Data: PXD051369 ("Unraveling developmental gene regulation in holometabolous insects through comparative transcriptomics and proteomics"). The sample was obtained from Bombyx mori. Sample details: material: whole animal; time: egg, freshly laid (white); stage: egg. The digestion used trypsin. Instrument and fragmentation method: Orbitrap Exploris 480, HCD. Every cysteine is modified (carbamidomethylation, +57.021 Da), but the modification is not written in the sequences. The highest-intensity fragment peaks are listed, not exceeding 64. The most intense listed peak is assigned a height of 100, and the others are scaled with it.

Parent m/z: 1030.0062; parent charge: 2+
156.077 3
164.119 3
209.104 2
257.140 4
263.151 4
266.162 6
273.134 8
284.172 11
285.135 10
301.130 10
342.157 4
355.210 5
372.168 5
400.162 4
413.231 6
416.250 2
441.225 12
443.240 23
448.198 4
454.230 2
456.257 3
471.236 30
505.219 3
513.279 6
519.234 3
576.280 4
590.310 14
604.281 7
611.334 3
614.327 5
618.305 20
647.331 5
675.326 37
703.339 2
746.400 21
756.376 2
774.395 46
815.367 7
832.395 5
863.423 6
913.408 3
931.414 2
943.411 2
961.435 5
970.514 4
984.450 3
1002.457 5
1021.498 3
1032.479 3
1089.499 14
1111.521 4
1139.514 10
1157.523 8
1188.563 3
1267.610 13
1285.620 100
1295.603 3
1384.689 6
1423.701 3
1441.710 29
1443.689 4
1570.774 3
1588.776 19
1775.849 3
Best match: VAYHFGVPVGAEW(+31.99)TGTAHK
Assignment confidence: 90%
Chemical formula: C95H135N25O27
Error: +0.9 ppm
Backbone bonds with an ion: 15 of 18
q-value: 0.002
Observed mass: 2057.998 Da
Order not fixed by the main ion series: V1-Y3, H18-K19
Fragment matches:
209.104,AH internal
257.140,HF-28 internal
266.162,y2-18
273.134,YH-28 internal
284.172,y2
285.135,HF internal
301.130,YH internal
342.157,HFG internal
355.210,y3
372.168,AYH internal
441.225,HFGV internal
443.240,a4
448.198,YHF internal
454.230,PVGAE internal
456.257,y4
471.236,b4
505.219,YHFG internal
513.279,y5
519.234,AYHF internal
590.310,a5
614.327,y6
618.305,b5
647.331,a6
675.326,b6
746.400,a7
774.395,b7
815.367,y7-17
832.395,y7
863.423,y16^2
961.435,y8
970.514,b9
1021.498,parent-17^2
1032.479,y9
1089.499,y10
1188.563,y11
1267.610,y12-18
1285.620,y12
1384.689,y13
1423.701,y14-18
1441.710,y14
1570.774,y15-18
1588.776,y15
1775.849,b17